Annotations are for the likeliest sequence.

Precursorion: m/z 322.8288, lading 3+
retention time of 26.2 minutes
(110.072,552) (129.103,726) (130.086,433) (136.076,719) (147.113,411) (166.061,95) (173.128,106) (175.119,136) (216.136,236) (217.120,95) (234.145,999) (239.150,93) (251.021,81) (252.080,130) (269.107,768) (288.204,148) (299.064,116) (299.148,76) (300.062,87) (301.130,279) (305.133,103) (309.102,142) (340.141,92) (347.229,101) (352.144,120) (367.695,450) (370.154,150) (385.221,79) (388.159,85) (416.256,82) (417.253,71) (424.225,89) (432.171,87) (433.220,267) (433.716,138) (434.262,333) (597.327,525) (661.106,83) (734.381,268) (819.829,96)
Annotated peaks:
147.113	y1+ +K
234.145	y2+ +S
347.229	y3+ +I
434.262	y4+ +S
597.327	y5+ +Y
734.381	y6+ +H
367.695	y6++
433.220	y7++ +M
370.154	b3+ +TMH
129.103	y1-H2O+
130.086	y1-NH3+
216.136	y2-H2O+
217.120	y2-NH3+
352.144	b3-H2O+
269.107	internal MH
301.130	internal HY
388.159	internal HYS
432.171	internal MHY
110.072	Imm-H
136.076	Imm-Y
Likeliest peptide: TMHYSISK - 99%
Elemental formula: C42H67N11O13S; Calculated monoisotopic mass: 965.4641 Da; Error: +0.5 ppm; Matched intensity: 79%; Cleavages seen: 7 of 7; Source protein: Vascular endothelial growth factor receptor 1 (FLT1, P17948); Position in protein: 599-606; Order taken from the database: none

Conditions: Sampled organism(s): Homo sapiens. The protease used was trypsin. Frag. method: HCD.